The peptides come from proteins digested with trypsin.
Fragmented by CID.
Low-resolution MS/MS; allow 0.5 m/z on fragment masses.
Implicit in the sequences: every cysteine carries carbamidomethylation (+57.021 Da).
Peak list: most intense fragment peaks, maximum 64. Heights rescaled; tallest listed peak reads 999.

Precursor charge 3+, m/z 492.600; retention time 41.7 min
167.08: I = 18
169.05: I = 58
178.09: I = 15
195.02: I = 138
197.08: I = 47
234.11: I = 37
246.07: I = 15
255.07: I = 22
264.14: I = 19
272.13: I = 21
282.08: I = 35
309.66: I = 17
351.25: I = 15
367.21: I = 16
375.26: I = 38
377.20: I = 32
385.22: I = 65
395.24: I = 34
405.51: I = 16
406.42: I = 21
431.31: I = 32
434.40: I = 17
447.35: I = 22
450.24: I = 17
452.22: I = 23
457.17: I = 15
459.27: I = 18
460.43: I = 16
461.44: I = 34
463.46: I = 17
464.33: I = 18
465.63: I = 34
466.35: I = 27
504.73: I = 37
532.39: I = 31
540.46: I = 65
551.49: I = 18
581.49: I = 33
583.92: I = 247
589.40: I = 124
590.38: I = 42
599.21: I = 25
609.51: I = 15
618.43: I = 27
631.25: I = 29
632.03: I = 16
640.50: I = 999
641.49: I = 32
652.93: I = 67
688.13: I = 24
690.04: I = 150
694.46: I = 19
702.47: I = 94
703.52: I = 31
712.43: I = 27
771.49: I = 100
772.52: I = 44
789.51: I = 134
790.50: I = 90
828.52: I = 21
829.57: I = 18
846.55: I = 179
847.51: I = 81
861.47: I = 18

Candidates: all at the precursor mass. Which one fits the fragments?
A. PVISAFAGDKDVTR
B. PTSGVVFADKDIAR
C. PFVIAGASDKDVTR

A: PVISAFAGDKDVTR.

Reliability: 99%
Fragment matches:
197.08: b2
375.26: y3
431.31: y8^2
504.73: y9^2
540.46: y10^2
583.92: y11^2
618.43: y5
640.50: y12^2
690.04: y13^2